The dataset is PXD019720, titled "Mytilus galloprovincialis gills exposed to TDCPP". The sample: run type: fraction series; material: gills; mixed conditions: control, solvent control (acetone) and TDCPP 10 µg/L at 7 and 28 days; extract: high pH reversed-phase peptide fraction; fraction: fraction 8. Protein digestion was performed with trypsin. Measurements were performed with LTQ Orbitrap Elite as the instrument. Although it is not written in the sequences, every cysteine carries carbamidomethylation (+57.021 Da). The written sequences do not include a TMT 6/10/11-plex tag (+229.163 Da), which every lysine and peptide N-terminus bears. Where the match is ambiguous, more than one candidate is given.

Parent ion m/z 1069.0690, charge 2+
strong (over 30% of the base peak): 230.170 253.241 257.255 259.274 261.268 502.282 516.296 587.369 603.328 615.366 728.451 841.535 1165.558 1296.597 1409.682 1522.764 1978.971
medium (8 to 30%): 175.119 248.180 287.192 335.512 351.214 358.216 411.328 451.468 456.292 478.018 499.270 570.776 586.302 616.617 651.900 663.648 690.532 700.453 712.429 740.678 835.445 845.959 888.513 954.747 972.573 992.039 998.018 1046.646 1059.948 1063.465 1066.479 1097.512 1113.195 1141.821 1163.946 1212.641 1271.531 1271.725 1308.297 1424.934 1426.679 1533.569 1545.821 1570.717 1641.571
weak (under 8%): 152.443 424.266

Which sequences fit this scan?
1. GTNIILMVGGFSDSPMLR - very strong

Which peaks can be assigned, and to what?
175.119 [y1], 230.170 [whole tag], 287.192 [b1], 358.216 [int ILM], 499.270 [y4-NH3], 502.282 [b3], 516.296 [y4], 586.302 [y5-NH3], 587.369 [a4], 603.328 [y5], 615.366 [b4], 700.453 [a5], 728.451 [b5], 841.535 [b6], 972.573 [b7], 1165.558 [y11], 1296.597 [y12], 1409.682 [y13], 1522.764 [y14]

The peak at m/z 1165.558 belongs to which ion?
m/z 1165.558 is due to y11, that is, the last 11 residues (VGGFSDSPMLR), charge 1+.

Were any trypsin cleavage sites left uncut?
No, none.